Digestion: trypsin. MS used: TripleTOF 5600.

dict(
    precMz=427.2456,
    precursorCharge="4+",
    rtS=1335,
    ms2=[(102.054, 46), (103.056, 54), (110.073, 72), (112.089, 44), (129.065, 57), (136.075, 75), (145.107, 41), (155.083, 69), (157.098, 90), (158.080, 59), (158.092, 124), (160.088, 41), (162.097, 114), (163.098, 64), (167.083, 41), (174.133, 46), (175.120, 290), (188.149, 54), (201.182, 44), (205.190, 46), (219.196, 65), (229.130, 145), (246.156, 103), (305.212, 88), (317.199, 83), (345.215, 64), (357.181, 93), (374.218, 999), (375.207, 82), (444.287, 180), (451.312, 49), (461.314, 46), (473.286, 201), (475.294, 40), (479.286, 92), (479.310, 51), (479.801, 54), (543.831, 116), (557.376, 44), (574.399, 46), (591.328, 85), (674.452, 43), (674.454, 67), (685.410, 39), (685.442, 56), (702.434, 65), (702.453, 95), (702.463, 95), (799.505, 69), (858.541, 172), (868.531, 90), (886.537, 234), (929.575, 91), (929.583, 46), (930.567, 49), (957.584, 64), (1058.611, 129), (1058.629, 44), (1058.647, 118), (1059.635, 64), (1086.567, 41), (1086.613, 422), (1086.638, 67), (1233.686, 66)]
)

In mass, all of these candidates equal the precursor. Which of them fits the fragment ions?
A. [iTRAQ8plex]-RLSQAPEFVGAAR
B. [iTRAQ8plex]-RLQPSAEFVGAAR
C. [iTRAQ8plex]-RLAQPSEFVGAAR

The answer is B.

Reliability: high
Ions assigned: {"102.054": "imm. E", "129.065": "internal GA", "157.098": "internal VG", "158.092": "y1-NH3", "175.120": "y1", "229.130": "y2-NH3", "246.156": "y2", "305.212": "intact tag", "317.199": "y3", "357.181": "y4-NH3", "374.218": "y4", "375.207": "y7++", "461.314": "b1", "473.286": "y5", "479.286": "b6++", "557.376": "b2-NH3", "574.399": "b2", "674.454": "a3", "685.442": "b3-NH3", "702.453": "b3", "799.505": "b4", "868.531": "b5-H2O", "886.537": "b5", "929.583": "a6", "957.584": "b6", "1058.629": "a7", "1086.613": "b7", "1233.686": "b8"}